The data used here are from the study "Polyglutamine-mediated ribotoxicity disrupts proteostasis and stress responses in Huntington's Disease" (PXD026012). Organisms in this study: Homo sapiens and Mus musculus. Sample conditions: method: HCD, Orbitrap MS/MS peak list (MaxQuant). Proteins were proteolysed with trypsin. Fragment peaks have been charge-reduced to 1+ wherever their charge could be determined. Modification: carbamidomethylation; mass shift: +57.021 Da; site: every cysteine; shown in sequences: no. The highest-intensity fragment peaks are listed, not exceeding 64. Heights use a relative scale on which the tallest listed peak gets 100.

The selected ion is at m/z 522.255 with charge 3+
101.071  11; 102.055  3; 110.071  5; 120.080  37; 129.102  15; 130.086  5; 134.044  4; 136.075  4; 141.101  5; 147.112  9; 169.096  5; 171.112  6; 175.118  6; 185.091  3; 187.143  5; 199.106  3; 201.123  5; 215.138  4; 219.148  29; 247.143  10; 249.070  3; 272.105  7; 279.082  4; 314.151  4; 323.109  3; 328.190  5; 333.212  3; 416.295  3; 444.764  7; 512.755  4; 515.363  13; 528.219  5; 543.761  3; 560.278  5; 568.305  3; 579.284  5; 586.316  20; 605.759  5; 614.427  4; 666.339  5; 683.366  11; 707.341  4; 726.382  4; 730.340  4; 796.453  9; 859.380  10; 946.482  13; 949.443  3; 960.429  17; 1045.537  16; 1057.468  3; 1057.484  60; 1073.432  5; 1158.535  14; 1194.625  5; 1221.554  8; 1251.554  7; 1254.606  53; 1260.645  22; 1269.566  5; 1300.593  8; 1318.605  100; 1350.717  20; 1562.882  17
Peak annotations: 1318.605 [y_12], 1254.606 [y_12-CH4SO], 120.080 [imm(F)], 219.148 [a_2], 129.102 [y_1-H2O], 247.143 [b_2], 147.112 [y_1], 1221.554 [y_11], 1300.593 [y_12-H2O], 110.071 [imm(H)], 130.086 [y_1-NH3], 333.212 [y_3], 102.055 [imm(E)]
Candidates, best first: {"FVPAEM(ox)GM(ox)HTVSVK": "90%"}
Mods: oxidation on M6 and oxidation on M8
Calculated monoisotopic mass: 1563.7425 Da
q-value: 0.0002
Protein: Filamin-A (Flna, Q8BTM8)
Protein's organism: Mus musculus
Order taken from the database: F1-V2, A4-V11, S12-V13